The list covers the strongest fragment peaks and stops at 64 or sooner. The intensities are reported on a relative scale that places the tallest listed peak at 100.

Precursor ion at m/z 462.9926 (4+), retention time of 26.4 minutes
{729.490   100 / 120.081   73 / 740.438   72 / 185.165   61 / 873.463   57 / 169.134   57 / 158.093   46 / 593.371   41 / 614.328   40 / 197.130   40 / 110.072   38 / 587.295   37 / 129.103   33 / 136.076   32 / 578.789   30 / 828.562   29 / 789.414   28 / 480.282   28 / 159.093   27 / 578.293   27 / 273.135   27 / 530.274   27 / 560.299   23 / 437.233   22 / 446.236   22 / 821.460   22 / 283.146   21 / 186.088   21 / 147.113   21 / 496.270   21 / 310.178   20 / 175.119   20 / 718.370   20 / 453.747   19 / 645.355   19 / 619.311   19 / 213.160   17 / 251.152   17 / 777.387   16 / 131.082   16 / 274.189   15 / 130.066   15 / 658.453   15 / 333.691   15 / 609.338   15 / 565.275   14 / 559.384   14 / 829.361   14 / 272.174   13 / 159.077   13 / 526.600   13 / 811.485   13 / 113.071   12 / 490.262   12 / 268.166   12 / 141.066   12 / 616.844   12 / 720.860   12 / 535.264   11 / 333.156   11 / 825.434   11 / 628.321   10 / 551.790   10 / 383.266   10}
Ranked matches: {"GTLHWVSAAHAVESEVR": "99%"}
Modified residues: none | Theoretical neutral mass: 1847.9278 Da | Mass error: +7.3 ppm | Share of listed intensity explained: 22% | Bonds covered: 10 of 16 | Source protein: Glutamine--tRNA ligase (glnS, Q727A5) | Neutral mass: 1847.941 Da | Order not fixed by the main ion series: G1-T2, W5-V6, S7-H10, S14-E15
Fragment annotation:
ion	m/z
y(1) +R	175.119
y(2) +V	274.189
y(4) +SE	490.262
y(5) +E	619.311
y(6) +V	718.370
y(7) +A	789.414
y(11)++	578.293
y(13)++ +WV	720.860
y(14)+++ +H	526.600
b(2) +GT	159.077
y(1)-NH3	158.093
b(2)-H2O	141.066
a(2)	131.082
imm(H)	110.072
imm(W)	159.093
y(11)++ iso1	578.789
Likely also present: NAFLAVYK, 2+, precursor 463.26. Ions: y(1) 147.113, b(2) 186.088, y(2) 310.178, b(3) 333.156, y(4) 480.282, y(5) 593.371, y(6) 740.438

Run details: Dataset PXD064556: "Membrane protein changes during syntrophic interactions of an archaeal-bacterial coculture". Species in the dataset: Nitratidesulfovibrio vulgaris str. Hildenborough and Methanococcus maripaludis S2. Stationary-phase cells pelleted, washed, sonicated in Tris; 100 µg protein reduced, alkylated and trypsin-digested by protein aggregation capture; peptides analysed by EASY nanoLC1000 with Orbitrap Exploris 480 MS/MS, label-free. Experimental condition: material: whole cells; medium: CCMA medium, anaerobic, 37 °C; time: stationary phase. The protease used was trypsin. Instrument: Orbitrap Exploris 480; fragmentation: HCD.